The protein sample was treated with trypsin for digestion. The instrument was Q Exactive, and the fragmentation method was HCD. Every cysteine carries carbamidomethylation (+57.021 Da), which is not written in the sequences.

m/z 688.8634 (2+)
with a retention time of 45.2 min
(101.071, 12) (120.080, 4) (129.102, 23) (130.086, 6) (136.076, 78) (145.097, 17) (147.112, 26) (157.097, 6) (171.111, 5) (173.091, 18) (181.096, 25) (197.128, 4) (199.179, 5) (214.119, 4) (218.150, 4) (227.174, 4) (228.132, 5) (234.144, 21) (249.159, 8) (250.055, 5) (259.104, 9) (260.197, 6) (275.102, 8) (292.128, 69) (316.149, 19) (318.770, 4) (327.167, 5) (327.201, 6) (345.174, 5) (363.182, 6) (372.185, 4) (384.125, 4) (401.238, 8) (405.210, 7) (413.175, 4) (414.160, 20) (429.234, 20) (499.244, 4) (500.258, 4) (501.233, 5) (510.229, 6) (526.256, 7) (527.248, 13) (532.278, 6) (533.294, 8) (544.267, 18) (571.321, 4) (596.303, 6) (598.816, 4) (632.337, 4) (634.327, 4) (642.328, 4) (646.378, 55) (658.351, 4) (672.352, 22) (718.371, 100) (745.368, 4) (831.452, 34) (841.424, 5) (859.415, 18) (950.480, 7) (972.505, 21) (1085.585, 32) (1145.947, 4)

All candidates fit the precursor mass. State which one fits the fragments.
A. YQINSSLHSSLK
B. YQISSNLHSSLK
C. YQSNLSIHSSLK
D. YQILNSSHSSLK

D; YQILNSSHSSLK. Matched b and y ions by option: 7 for A, 7 for B, 5 for C and 10 for D.

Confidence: 99%
Identified fragments: 136.076 -> Y immonium, 292.128 -> b(2), 1085.585 -> y(10), 147.112 -> y(1), 129.102 -> y(1)-H2O, 972.505 -> y(9), 859.415 -> y(8), 101.071 -> Q immonium, 275.102 -> b(2)-NH3, 405.210 -> b(3), 130.086 -> y(1)-NH3, 260.197 -> y(2), 841.424 -> y(8)-H2O, 571.321 -> y(5), 598.816 -> y(11)-NH3^2+, 632.337 -> b(5), 658.351 -> y(6)